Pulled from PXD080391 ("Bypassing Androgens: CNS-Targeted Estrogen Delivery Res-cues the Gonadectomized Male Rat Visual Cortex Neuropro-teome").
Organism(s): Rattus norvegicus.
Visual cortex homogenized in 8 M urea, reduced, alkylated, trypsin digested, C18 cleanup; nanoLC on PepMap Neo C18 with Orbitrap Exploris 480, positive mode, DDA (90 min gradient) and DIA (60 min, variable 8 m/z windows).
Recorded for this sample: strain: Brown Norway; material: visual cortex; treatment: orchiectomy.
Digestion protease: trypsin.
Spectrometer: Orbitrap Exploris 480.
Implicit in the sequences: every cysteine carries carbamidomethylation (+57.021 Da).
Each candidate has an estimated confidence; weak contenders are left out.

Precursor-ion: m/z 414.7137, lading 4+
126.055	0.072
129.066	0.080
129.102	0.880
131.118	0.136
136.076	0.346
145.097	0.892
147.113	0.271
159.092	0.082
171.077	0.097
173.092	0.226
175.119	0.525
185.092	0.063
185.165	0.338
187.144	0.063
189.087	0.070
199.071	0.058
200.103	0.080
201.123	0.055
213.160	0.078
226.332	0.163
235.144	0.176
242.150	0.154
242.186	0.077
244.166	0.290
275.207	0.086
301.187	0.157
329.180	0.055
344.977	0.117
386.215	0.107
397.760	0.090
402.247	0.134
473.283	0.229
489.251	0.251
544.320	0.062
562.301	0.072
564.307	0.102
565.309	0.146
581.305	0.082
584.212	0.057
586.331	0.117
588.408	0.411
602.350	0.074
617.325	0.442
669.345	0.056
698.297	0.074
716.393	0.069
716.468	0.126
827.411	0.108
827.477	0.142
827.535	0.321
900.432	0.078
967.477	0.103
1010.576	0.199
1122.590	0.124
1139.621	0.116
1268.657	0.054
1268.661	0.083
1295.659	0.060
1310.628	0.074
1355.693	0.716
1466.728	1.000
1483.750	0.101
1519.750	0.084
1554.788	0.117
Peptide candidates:
1. TAQSEETRVWHRR | confident
PTMs: none
Elemental formula: C69H110N26O22
Calculated mass: 1654.8288 Da
Protein match: Calcium/calmodulin-dependent protein kinase type II subunit alpha (Camk2a, P11275)
Position in protein: 446-458
Order not shown by the fragments: T7-R12
Fragment matches:
126.055	0.072 (n/a)
129.066	0.080 (n/a)
129.102	0.880 (n/a)
131.118	0.136 (n/a)
136.076	0.346 (n/a)
145.097	0.892 (a2)
147.113	0.271 (n/a)
159.092	0.082 (immonium W)
171.077	0.097 (n/a)
173.092	0.226 (b2)
175.119	0.525 (y1)
185.092	0.063 (n/a)
185.165	0.338 (n/a)
187.144	0.063 (n/a)
189.087	0.070 (n/a)
199.071	0.058 (n/a)
200.103	0.080 (n/a)
201.123	0.055 (n/a)
213.160	0.078 (n/a)
226.332	0.163 (n/a)
235.144	0.176 (n/a)
242.150	0.154 (n/a)
242.186	0.077 (n/a)
244.166	0.290 (n/a)
275.207	0.086 (n/a)
301.187	0.157 (n/a)
329.180	0.055 (n/a)
344.977	0.117 (n/a)
386.215	0.107 (n/a)
397.760	0.090 (n/a)
402.247	0.134 (n/a)
473.283	0.229 (n/a)
489.251	0.251 (n/a)
544.320	0.062 (n/a)
562.301	0.072 (n/a)
564.307	0.102 (n/a)
565.309	0.146 (n/a)
581.305	0.082 (n/a)
584.212	0.057 (n/a)
586.331	0.117 (n/a)
588.408	0.411 (n/a)
602.350	0.074 (n/a)
617.325	0.442 (n/a)
669.345	0.056 (y10-H2O 2+)
698.297	0.074 (n/a)
716.393	0.069 (n/a)
716.468	0.126 (n/a)
827.411	0.108 (n/a)
827.477	0.142 (n/a)
827.535	0.321 (n/a)
900.432	0.078 (n/a)
967.477	0.103 (n/a)
1010.576	0.199 (y7)
1122.590	0.124 (y8-NH3)
1139.621	0.116 (y8)
1268.657	0.054 (n/a)
1268.661	0.083 (y9)
1295.659	0.060 (n/a)
1310.628	0.074 (n/a)
1355.693	0.716 (y10)
1466.728	1.000 (y11-NH3)
1483.750	0.101 (y11)
1519.750	0.084 (n/a)
1554.788	0.117 (y12)
Likely interfering peptide: EKAEGDAAALNR (3+), giving b3 329.180, y3 402.247, y4 473.283, y5 544.320